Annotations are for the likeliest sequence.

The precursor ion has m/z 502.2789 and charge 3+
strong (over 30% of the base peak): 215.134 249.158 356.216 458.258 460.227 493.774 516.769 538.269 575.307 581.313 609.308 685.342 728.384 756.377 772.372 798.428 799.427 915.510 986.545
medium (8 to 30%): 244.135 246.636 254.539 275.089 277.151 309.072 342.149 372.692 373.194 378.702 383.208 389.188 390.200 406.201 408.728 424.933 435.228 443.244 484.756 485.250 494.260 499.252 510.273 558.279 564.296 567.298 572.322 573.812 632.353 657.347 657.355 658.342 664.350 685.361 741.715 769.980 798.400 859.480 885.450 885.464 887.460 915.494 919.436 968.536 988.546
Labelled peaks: 572.32 (y5) | 915.51 (y9) | 458.26 (y9²⁺) | 986.55 (y10 +A) | 493.77 (y10²⁺) | 575.31 (y11²⁺ +Y) | 356.22 (b3 +IEL) | 564.30 (b11²⁺) | 968.54 (y10-H2O) | 915.49 (b9-H2O) | 685.36 (b13-H2O²⁺) | 406.20 (int ELY)
Suggested sequence: IELYAGGTKGHFLV, high
Precursor error: +4.2 ppm
Explained intensity: 26%

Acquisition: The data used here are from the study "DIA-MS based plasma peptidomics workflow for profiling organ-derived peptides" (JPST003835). Source organism: Mus musculus. Sample conditions: material: muscle; extract: endogenous peptide extract. The peptides were measured without protease digestion. Tandem mass spectra were obtained on timsTOF HT.